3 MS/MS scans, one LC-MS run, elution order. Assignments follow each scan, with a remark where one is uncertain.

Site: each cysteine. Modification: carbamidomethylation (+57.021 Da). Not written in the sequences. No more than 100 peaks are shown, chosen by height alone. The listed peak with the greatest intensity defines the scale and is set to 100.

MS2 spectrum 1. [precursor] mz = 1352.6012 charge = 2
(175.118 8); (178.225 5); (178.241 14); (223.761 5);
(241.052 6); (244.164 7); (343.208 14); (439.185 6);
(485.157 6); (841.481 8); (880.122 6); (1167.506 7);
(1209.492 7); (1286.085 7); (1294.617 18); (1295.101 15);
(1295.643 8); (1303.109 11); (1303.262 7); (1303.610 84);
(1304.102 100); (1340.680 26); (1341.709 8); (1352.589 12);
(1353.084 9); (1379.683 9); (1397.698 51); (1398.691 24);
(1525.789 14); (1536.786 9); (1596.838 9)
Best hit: AFYGS(+79.97)EEDEAKGPGSEEAATAALPAR
Estimated confidence: 0.75
Alternative assignments: AFY(+79.97)GSEEDEAKGPGSEEAATAALPAR [0.15]
Localization is not certain.
Peak assignments for the leading candidate:
y1	175.118
y3	343.208
y9	841.481
y14	1340.680
y15	1397.698
y16	1525.789
y17	1596.838
y15-H2O	1379.683
b11-H3PO4	1209.492
p-H3PO4++	1303.610
p++	1352.589
p-H3PO4++ isotope	1304.102
p++ isotope	1353.084
y15 isotope	1398.691

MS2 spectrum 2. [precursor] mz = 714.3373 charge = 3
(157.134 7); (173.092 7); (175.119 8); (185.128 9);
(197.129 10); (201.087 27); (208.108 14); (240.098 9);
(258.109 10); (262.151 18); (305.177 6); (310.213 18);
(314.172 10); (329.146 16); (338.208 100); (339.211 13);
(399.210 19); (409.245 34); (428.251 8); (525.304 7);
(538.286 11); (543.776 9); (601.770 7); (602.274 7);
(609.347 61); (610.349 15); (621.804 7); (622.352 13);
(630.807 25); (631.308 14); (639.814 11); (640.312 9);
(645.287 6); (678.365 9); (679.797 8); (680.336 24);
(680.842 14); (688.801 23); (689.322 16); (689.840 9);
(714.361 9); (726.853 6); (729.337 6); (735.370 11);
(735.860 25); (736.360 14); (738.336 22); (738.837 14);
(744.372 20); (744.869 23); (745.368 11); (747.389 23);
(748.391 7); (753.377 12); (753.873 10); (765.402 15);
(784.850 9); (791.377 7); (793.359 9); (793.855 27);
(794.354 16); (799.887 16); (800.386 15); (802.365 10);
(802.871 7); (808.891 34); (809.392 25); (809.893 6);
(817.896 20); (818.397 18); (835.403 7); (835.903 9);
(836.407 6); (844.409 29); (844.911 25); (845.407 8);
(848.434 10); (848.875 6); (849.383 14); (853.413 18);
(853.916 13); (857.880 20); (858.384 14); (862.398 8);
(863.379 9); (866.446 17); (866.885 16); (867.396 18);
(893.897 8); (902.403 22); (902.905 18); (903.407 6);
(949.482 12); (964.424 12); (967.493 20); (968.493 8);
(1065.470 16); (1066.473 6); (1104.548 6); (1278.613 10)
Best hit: (-17.03)-QLLAEQVSSHTTSS(+79.97)PLHSR
Estimated confidence: 0.95
Calculated mass: 2139.9950 Da | Mass error: -2.3 ppm
Peak assignments:
y1	175.119
y2	262.151
y3	399.210
y5	609.347
y5++	305.177
y7	863.379
y8	964.424
y9	1065.470
y10++	601.770
y11++	645.287
y12++	688.801
y13++	738.336
y14++	802.365
y15++	866.885
y16++	902.403
b3	338.208
b4	409.245
b5	538.286
y6-H3PO4	678.365
y8-H3PO4	866.446
y9-H3PO4	967.493
y10-H3PO4	1104.548
y12-H2O++	679.797
y13-H2O++	729.337
y14-H3PO4++	753.377
y14-H2O++	793.359
y14-NH3++	793.855
y15-H3PO4++	817.896
y15-H2O++	857.880
y16-H3PO4++	853.413
y16-NH3++	893.897
a2	197.129
a3	310.213
internal LA-CO	157.134
internal AE-CO	173.092
internal LA	185.128
internal AE	201.087
internal EQ-H2O	240.098
internal EQ	258.109
internal LAE	314.172
internal AEQ	329.146
b3 isotope	339.211
y10++ isotope	602.274
y5 isotope	610.349
y13++ isotope	738.837
y14-H3PO4++ isotope	753.873
y14-NH3++ isotope	794.354
y14++ isotope	802.871
y15-H3PO4++ isotope	818.397
y16-H3PO4++ isotope	853.916
y15-H2O++ isotope	858.384
y16++ isotope	902.905
y16++ 2nd isotope	903.407
y9-H3PO4 isotope	968.493
y9 isotope	1066.473

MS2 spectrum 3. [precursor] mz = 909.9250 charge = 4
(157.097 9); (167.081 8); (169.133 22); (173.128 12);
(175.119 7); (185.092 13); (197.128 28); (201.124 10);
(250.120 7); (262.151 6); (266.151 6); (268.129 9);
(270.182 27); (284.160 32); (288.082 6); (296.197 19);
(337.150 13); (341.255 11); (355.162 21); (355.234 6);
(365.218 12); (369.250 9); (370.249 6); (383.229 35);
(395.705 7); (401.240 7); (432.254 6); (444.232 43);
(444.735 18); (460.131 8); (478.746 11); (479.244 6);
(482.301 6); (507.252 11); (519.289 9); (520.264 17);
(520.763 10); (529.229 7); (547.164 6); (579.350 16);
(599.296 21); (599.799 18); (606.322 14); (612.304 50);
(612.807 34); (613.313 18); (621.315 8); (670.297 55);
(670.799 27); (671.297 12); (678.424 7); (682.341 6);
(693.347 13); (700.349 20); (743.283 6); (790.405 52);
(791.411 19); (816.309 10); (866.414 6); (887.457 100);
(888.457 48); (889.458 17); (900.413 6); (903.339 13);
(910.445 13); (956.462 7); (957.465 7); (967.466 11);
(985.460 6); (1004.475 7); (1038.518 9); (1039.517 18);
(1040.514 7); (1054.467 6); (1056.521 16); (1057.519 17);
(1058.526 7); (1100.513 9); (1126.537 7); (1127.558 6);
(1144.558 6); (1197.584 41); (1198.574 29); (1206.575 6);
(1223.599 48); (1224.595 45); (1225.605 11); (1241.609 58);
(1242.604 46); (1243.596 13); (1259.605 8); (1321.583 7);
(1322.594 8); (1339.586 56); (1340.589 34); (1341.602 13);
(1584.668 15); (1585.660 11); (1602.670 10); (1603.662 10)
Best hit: VGLVEDSPSTAGDGDDSPVVSLTVPSTS(+79.97)PPSSSGLSR
Estimated confidence: 0.80
Alternative assignments: VGLVEDSPSTAGDGDDSPVVSLTVPS(+79.97)TSPPSSSGLSR [0.15]
Localization is not certain.
Peak assignments for the leading candidate:
y1	175.119
y2	262.151
y4	432.254
y5	519.289
y6	606.322
y7	693.347
y8	790.405
y8++	395.705
y9	887.457
y9++	444.232
y10	1054.467
y13	1339.586
y13++	670.297
b2	157.097
b3	270.182
b4	369.250
b7	700.349
b11	1056.521
b17	1602.670
y10-H3PO4++	478.746
y11-H3PO4	1057.519
y12-H3PO4	1144.558
y13-H3PO4	1241.609
y13-H2O	1321.583
y13-H3PO4++	621.315
y23-H3PO4++	1127.558
b7-H2O	682.341
b9-H2O	866.414
b10-H2O	967.466
b11-H2O	1038.518
b17-H2O	1584.668
a4	341.255
internal SP-H2O	167.081
internal PV-CO	169.133
internal SL-CO	173.128
internal SP	185.092
internal PV	197.128
internal SL	201.124
internal SPV-H2O	266.151
internal SPV	284.160
internal DGD	288.082
internal PVV	296.197
internal SPVV	383.229
internal VSLT	401.240
internal PSTAGD	529.229
y9++ isotope	444.735
y10-H3PO4++ isotope	479.244
y13++ isotope	670.799
y13++ 2nd isotope	671.297
y8 isotope	791.411
y9 isotope	888.457
y9 2nd isotope	889.458
y11-H3PO4 isotope	1058.526
y13-H3PO4 isotope	1242.604
y13-H3PO4 2nd isotope	1243.596
y13-H2O isotope	1322.594
y13 isotope	1340.589
y13 2nd isotope	1341.602
b17-H2O isotope	1585.660
b17 isotope	1603.662

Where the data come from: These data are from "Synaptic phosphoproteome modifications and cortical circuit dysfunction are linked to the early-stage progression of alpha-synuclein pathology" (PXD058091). Origin (species): Mus musculus. Recorded for this sample: strain: C57; material: sensorimotor cortex homogenate; treatment: alpha-synuclein preformed fibrils; time: 3 months post-injection; extract: phosphopeptide enrichment (PolyMAC). Peptides were generated by digestion with trypsin. Instrument: Orbitrap Fusion Lumos, HCD.